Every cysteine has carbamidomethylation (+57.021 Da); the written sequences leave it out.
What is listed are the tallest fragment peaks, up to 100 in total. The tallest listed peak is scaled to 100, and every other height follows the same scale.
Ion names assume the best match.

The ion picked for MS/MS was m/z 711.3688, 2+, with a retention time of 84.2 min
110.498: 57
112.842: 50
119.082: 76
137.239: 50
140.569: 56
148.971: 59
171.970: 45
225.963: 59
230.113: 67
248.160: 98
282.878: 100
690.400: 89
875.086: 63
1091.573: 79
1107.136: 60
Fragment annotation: 248.160 is y2, 690.400 is y6, 1091.573 is y9, 230.113 is b2
Potential peptides: {"TQTCLQTLLDTK": "highly likely, 90%"}
Modified residues: only the fixed ones | Chemical formula: C59H104N16O22S | Calculated monoisotopic mass: 1420.7232 Da | Error: -0.1 ppm | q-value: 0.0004 | Protein match: GCN1 activator of EIF2AK4 (GCN1, A0A671VTA2) | Position in protein: 1580-1591 | Precursor neutral mass: 1420.723 Da | Order not fixed by the main ion series: T1-Q2, C4-Q6, T7-D10, T11-K12

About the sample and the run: Sample species: Sparus aurata. Conditions of this sample: material: skin mucus; treatment: hypoxia. Digestion of the proteins employed trypsin. The experiment used Q Exactive as its mass spectrometer.